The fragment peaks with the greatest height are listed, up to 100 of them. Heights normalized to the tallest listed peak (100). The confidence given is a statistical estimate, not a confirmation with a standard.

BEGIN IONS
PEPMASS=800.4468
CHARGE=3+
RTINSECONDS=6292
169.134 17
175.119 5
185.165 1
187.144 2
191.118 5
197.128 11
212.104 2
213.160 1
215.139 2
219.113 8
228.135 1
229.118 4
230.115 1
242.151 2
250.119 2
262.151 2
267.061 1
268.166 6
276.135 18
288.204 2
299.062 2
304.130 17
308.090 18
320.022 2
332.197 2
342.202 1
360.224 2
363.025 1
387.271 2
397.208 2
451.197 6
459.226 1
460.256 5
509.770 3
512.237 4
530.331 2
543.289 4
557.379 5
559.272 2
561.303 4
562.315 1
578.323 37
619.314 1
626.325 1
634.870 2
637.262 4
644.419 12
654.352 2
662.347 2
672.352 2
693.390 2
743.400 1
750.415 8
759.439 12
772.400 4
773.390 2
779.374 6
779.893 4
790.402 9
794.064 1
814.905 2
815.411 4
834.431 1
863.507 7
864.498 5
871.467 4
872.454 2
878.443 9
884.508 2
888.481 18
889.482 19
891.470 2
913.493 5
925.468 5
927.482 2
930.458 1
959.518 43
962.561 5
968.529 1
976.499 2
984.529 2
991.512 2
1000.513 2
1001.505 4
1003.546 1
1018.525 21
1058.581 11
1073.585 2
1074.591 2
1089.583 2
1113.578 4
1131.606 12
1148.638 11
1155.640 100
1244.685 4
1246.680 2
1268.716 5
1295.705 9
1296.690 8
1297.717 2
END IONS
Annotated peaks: 175.119 (y(1)), 288.204 (y(2)), 387.271 (y(3)), 557.379 (y(5)), 644.419 (y(6)), 759.439 (y(7)), 888.481 (y(8)), 959.518 (y(9)), 1058.581 (y(10)), 1155.640 (y(11)), 578.323 (y(11)²⁺), 1268.716 (y(12)), 634.870 (y(12)²⁺), 219.113 (b(2)), 332.197 (b(3)), 460.256 (b(4)), 561.303 (b(5)), 662.347 (b(6)), 790.402 (b(7)), 889.482 (b(8)), 1018.525 (b(9)), 1131.606 (b(10)), 1244.685 (b(11)), 543.289 (b(5)-H2O), 772.400 (b(7)-H2O), 773.390 (b(7)-NH3), 871.467 (b(8)-H2O), 872.454 (b(8)-NH3), 1000.513 (b(9)-H2O), 1001.505 (b(9)-NH3), 191.118 (a(2)), 169.134 (internal-PV-CO), 185.165 (internal-LV-CO), 197.128 (internal-PV), 212.104 (internal-QT-H2O), 213.160 (internal-LV), 228.135 (internal-QV), 229.118 (internal-VE), 230.115 (internal-QT), 242.151 (internal-IQ), 268.166 (internal-PVA), 342.202 (internal-VEL), 397.208 (internal-PVAE), 512.237 (internal-PVAED)
Leading candidate: AFIQTTQVELLPVAEDSGLVLR
Confidence in the match: firm, 99%
Could also be: none in contention
Precursor error: +3.2 ppm
Explained intensity: 66%
Bonds covered: 19 of 21
From protein: Hemelipoglycoprotein, putative (IscW_ISCW021709, B7Q406)
Location: 1429-1450
Measured neutral mass: 2398.319 Da

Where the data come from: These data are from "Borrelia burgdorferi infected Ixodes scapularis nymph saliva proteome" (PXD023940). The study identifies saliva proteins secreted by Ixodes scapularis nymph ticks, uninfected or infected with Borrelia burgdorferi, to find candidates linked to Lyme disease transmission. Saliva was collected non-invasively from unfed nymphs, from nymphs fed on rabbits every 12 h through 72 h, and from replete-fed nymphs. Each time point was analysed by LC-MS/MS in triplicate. Saliva collected into 2% pilocarpine-PBS; about 2 µg protein digested in-solution with trypsin in 2 M urea, reduced with TCEP, alkylated with iodoacetamide; nanoflow LC-MS/MS on a Q Exactive; spectral counting (NSAF). Enzymatic digestion was performed using trypsin. The measurements were made on Q Exactive.